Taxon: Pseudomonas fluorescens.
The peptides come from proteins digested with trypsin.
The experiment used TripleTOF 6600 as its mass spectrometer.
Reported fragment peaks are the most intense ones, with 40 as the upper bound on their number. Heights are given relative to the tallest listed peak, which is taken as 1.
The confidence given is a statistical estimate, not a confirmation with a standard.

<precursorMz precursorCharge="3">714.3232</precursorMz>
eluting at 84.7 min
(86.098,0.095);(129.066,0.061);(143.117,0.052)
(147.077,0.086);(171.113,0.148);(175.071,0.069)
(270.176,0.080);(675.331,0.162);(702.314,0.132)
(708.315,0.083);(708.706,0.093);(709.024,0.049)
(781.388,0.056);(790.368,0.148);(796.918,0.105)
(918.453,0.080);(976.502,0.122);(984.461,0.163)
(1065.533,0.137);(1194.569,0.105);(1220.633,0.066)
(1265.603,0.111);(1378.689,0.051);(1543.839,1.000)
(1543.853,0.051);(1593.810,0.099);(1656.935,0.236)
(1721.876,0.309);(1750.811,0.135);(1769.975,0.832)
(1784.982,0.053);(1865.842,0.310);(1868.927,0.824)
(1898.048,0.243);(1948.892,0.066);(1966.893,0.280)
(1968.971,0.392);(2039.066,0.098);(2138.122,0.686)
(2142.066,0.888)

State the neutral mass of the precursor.
Result 2139.948 Da; calc: (m/z − 1.00728) × 3.

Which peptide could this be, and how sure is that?
1) SSTDDEQLAEFKDWWQR: 85%
2) SSTEDDQLAEFKDWWQR: 10%

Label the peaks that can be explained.
675.331 [y4], 790.368 [y5], 918.453 [y6], 1065.533 [y7], 1194.569 [y8], 1265.603 [y9], 1378.689 [y10], 1750.811 [y13], 1865.842 [y14], 1966.893 [y15], 175.071 [b2], 1948.892 [y15-H2O], 147.077 [a2], 708.315 [precursor-H2O 3+], 86.098 [imm L/I]

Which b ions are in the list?
b2.

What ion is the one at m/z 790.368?
The ion at m/z 790.368 is y5, corresponding to the last 5 residues (DWWQR), charge 1+.

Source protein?
Ancillary SecYEG translocon subunit (PS683_02408, A0A5E6WH50), residues 2 to 18; the same sequence is also encoded elsewhere (other genes: 7).

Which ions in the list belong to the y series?
y4, y5, y6, y7, y8, y9, y10, y13, y14 and y15.